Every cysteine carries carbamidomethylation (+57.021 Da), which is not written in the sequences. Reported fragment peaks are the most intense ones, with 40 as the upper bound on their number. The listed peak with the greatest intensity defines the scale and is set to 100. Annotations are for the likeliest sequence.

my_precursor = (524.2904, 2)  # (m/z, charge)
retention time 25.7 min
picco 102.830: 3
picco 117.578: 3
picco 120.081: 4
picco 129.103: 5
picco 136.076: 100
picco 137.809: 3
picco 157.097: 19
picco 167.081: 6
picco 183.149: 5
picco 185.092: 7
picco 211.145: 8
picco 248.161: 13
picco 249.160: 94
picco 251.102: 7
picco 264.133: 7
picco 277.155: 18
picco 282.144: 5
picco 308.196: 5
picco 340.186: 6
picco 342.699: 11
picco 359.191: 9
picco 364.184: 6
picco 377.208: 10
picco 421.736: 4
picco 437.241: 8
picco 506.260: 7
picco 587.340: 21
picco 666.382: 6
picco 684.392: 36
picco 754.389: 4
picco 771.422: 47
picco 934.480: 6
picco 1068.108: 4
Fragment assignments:
- 248.161: y2+ +TK
- 377.208: y3+ +E
- 587.340: y5+ +PI
- 684.392: y6+ +P
- 342.699: y6++
- 771.422: y7+ +S
- 934.480: y8+ +Y
- 277.155: b2+ +LY
- 364.184: b3+ +S
- 129.103: y1-H2O+
- 359.191: y3-H2O+
- 666.382: y6-H2O+
- 754.389: y7-NH3+
- 249.160: a2+
- 157.097: internal SP-CO
- 167.081: internal SP-H2O
- 183.149: internal PI-CO
- 185.092: internal SP
- 211.145: internal PI
- 251.102: internal YS
- 264.133: internal SPP-H2O
- 282.144: internal SPP
- 308.196: internal PPI
- 340.186: internal PIE
- 437.241: internal PPIE
- 136.076: immonium Y
Assignment: LYSPPIETK (confidence 99%)
Elemental formula: C49H78N10O15; Monoisotopic mass: 1046.5648 Da; Precursor mass error: +1.4 ppm; Explained intensity: 94%; Backbone bonds with an ion: 6 of 8; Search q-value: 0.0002; Observed mass: 1046.566 Da; Order not fixed by the main ion series: P5-I6, T8-K9

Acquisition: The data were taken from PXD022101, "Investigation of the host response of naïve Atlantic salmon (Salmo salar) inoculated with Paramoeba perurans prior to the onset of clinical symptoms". Sample: Salmo salar. Conditions of this sample: material: blood serum. The enzyme used for digestion was trypsin. Precursors were fragmented using HCD; instrument: Q Exactive.